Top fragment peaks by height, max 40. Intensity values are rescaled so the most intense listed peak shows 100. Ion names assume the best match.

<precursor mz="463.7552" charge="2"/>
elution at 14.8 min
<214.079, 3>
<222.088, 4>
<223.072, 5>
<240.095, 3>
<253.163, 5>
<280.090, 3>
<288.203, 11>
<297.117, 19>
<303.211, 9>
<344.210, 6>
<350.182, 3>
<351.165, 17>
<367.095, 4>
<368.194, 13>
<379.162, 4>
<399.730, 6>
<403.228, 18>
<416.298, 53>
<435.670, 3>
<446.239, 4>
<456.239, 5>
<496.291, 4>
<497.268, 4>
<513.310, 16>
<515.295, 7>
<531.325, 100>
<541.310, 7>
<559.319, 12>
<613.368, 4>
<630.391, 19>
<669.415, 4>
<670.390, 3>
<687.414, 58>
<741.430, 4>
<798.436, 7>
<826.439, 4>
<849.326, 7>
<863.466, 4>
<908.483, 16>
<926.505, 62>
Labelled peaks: 303.211 -> y2 | 416.298 -> y3 | 531.325 -> y4 | 630.391 -> y5 | 687.414 -> y6 | 344.210 -> y6++ | 240.095 -> b2 | 297.117 -> b3 | 513.310 -> y4-H2O | 613.368 -> y5-NH3 | 670.390 -> y6-NH3 | 798.436 -> y7-NH3 | 399.730 -> y7-NH3++ | 222.088 -> b2-H2O | 223.072 -> b2-NH3 | 280.090 -> b3-NH3 | 379.162 -> b4-NH3 | 926.505 -> prec
Assignment: [Glu->pyro-Glu]-EQGVDLRK, fair
Observed mass: 925.496 Da

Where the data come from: Sample from Caulobacter vibrioides NA1000. Recorded for this sample: strain: NA1000; material: whole cells. Protease for the digest: trypsin. Measurements were performed with timsTOF Pro as the instrument.